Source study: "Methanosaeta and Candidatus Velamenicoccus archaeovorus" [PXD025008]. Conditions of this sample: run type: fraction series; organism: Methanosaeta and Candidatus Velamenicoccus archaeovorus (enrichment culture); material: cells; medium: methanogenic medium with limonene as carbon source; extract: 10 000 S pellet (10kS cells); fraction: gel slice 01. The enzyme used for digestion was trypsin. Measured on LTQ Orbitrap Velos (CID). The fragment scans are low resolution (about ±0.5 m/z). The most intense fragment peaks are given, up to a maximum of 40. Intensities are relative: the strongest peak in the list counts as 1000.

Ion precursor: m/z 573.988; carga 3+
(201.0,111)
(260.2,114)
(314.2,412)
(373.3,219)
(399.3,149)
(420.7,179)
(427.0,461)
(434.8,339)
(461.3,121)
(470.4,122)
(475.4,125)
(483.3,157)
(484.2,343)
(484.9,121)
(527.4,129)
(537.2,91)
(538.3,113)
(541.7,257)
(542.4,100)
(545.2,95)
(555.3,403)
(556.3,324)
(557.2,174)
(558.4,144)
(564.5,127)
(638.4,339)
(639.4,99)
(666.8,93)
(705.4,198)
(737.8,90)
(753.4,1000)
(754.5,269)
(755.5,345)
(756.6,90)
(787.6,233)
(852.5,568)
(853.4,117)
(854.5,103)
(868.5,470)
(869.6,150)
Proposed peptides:
1) VDKLADILVDYSAAVK (0.99)
Molecular formula: C78H130N18O25; Backbone bonds with an ion: 7 of 15; Neutral mass: 1718.942 Da
Matched peaks:
ion	m/z
y7	753.4
y8	852.5
b8	868.5
y8^2	427.0
b7	755.5
b9^2	484.2
y6	638.4
b8^2	434.8
y7 iso1	754.5
b15^2	787.6
y9^2	483.3
b8 iso1	869.6
b5	527.4
y5	475.4
y8 iso1	853.4
y6 iso1	639.4
b7 iso1	756.6